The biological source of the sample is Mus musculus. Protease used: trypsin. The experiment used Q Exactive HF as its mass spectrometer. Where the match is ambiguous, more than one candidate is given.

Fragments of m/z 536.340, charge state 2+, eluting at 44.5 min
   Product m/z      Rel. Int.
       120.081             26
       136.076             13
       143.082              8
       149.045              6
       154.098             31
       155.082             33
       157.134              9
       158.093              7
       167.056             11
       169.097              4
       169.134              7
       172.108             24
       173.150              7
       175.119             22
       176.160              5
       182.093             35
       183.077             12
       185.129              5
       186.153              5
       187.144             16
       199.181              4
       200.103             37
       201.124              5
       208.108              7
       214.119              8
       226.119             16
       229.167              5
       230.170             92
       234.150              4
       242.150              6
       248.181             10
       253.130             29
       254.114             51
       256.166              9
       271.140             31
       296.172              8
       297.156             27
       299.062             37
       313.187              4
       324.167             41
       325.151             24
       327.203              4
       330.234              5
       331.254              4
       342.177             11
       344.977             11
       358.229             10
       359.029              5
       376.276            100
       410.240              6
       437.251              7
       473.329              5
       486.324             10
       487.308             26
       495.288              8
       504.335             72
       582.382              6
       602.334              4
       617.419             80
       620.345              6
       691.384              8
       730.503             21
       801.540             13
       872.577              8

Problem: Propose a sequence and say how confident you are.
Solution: {"QAAAILQK[TMT6plex]": "high, 99%"}

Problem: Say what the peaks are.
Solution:
y1	376.276
y2	504.335
y3	617.419
y4	730.503
y5	801.540
y6	872.577
b2	200.103
b3	271.140
b4	342.177
y2-H2O	486.324
y2-NH3	487.308
b2-H2O	182.093
b2-NH3	183.077
b3-H2O	253.130
b3-NH3	254.114
b4-H2O	324.167
b4-NH3	325.151
b5-H2O	437.251
a2	172.108
int AA	143.082
int AI-CO	157.134
int AI	185.129
int AAA	214.119
int LQ	242.150
int AAI	256.166
int AAAI	327.203
intact tag	230.170

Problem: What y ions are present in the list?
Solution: y1, y2, y3, y4, y5 and y6.

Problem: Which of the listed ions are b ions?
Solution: b2, b3 and b4.